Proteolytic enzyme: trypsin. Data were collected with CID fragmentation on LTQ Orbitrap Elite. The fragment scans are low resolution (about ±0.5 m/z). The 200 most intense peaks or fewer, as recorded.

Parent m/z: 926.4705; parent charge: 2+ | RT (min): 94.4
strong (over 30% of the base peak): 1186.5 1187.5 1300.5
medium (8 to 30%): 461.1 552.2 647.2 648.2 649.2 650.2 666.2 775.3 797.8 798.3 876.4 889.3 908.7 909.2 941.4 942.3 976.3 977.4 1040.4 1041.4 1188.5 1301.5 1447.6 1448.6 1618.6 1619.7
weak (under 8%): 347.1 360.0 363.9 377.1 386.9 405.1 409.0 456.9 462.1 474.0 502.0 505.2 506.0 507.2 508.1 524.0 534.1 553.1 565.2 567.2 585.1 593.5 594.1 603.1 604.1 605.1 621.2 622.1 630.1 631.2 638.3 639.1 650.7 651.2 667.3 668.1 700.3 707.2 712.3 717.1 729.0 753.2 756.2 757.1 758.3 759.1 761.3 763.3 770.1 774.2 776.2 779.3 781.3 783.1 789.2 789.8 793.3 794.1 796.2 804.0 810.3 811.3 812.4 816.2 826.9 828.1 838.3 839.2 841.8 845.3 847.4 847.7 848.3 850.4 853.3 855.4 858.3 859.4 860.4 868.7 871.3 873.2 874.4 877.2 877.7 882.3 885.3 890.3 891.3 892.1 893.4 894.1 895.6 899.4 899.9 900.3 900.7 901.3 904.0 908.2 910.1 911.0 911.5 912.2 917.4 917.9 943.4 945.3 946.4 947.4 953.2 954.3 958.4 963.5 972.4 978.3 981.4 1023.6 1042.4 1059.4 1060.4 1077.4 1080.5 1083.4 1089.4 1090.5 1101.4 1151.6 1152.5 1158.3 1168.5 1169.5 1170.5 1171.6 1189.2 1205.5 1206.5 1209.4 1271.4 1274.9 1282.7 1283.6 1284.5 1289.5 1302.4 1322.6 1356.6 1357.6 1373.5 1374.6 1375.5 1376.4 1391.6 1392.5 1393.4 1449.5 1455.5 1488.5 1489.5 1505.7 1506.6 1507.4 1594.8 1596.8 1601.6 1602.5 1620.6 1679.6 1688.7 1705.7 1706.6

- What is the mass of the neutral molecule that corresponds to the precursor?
  The value is 1850.926 Da, the product of (m/z − 1.00728) and 2.

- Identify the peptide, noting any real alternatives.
  TGVFFNPLSNQWNLSK
Confidence in the match: 99%

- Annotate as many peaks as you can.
  1186.5 y10, 1187.5 y10 isotope, 1300.5 y11, 1301.5 y11 isotope, 649.2 b6-NH3, 976.3 y8, 648.2 b6-H2O, 889.3 y7, 798.3 y13++, 1447.6 y12, 647.2 y5, 977.4 y8 isotope, 1448.6 y12 isotope, 666.2 b6, 650.2 b6-NH3 isotope, 876.4 b8, 461.1 y4, 552.2 b5, 1619.7 b14 isotope, 775.3 y6, 1618.6 b14, 1169.5 y10-NH3, 1089.4 y9, 890.3 y7 isotope, 1170.5 y10-NH3 isotope, 534.1 b5-H2O, 859.4 b8-NH3, 1391.6 b12, 1602.5 b14-NH3 isotope, 1205.5 b11, 1601.6 b14-NH3, 963.5 b9, 860.4 b8-NH3 isotope, 1060.4 b10-NH3, 1206.5 b11 isotope, 776.2 y6 isotope, 1706.6 b15 isotope, 1168.5 y10-H2O, 1505.7 b13, 405.1 b4, 1392.5 b12 isotope, 1705.7 b15, 667.3 b6 isotope, 347.1 y3, 1506.6 b13 isotope, 553.1 b5 isotope, 462.1 y4 isotope, 1090.5 y9 isotope, 638.3 a6, 858.3 b8-H2O, 1688.7 b15-NH3, 958.4 y8-H2O, 946.4 b9-NH3, 377.1 a4, 1059.4 b10-H2O, 947.4 b9-NH3 isotope

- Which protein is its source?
  Ubiquinone biosynthesis O-methyltransferase (ubiG, B5ZRR7, Rhizobium leguminosarum), residues 219 to 234 (other genes whose proteins hold it: 1).